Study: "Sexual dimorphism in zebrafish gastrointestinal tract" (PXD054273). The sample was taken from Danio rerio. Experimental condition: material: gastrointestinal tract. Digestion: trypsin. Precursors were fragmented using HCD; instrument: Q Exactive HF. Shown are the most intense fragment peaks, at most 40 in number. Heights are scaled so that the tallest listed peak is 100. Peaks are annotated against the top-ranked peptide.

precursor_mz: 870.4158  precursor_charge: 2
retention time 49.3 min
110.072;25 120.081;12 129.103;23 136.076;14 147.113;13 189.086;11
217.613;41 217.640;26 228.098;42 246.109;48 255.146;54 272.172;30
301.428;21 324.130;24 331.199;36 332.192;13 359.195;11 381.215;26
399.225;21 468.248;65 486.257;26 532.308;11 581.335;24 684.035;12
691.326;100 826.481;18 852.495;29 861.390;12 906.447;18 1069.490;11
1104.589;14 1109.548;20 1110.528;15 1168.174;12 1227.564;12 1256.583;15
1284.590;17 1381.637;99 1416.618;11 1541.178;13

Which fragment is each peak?
y1 +K (147.11), y3 +GQ (332.19), y5 +IS (532.31), y8 +C[+57.0215]DV (906.45), y9 +Y (1069.49), y11 +GT (1227.56), y12 +G (1284.59), y13 +P (1381.64), y13++ (691.33), b2 +ST (189.09), b3 +G (246.11), b4 +L (359.20), y1-H2O (129.10), b3-H2O (228.10), a4 (331.20), immonium Y (136.08)

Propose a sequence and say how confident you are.
1. STGLPGGTYC[+57.0215]DVISGQK (high, 99%)